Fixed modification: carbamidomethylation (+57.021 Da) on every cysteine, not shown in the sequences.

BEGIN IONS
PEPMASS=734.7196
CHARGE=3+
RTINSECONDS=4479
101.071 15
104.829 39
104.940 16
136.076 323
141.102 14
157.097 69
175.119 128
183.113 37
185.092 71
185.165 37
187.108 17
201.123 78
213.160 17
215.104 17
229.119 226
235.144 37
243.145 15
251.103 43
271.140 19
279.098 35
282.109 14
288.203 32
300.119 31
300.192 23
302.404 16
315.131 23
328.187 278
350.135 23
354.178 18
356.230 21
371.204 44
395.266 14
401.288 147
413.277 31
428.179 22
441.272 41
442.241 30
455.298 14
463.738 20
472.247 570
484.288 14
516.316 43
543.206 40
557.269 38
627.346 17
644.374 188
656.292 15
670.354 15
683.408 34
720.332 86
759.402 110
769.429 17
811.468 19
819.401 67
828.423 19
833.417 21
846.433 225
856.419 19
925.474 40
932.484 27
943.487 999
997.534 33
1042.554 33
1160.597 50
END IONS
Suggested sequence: IDVIK(gg)QADYVPSDQDLLR
Confidence in the match: confident, 99%
PTMs: a diglycine remnant of ubiquitin on K5 | Theoretical neutral mass: 2201.1328 Da | Precursor mass error: +1.9 ppm | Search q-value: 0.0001
Marked peaks: y_1 175.119, y_2 288.203, y_3 401.288, y_4 516.316, y_5 644.374, y_6 759.402, y_7 846.433, y_8 943.487, y_8++ 472.247, y_9 1042.554, b_2 229.119, b_3 328.187, b_4 441.272, b_5 683.408, b_6 811.468, b_8 997.534, b_9 1160.597, y_5-NH3 627.346, y_7-H2O 828.423, y_8-H2O 925.474, y_8-NH3++ 463.738, b_11-NH3++ 670.354, a_2 201.123, a_3 300.192, a_4 413.277, int. PS-CO 157.097, int. PS 185.092, int. VI-CO 185.165, int. DV-CO 187.108, int. VI 213.160, int. DV 215.104, int. DY-CO 251.103, int. DY 279.098, int. PSD-H2O 282.109, int. PSD 300.119, int. QAD 315.131, int. ADY 350.135, int. IK(gg) 356.230, int. K(gg)Q 371.204, int. PSDQ 428.179, int. K(gg)QA 442.241, int. VIK(gg) 455.298, int. IK(gg)Q 484.288, int. PSDQD 543.206, int. K(gg)QAD 557.269, int. PSDQDL 656.292, immonium Q 101.071, immonium Y 136.076

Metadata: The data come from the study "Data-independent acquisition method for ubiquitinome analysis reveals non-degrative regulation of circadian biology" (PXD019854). Taxon: Homo sapiens. Recorded for this sample: strain: U2OS; material: cells; treatment: MG132 (proteasome inhibitor); dose: 10 µM; time: 4 h; medium: DMEM with 10% fetal bovine serum; extract: diGly (K-ε-GG) antibody enrichment; fraction: pool P1. The digestion used trypsin. The peptide ions were fragmented by HCD; the mass spectrometer was Q Exactive.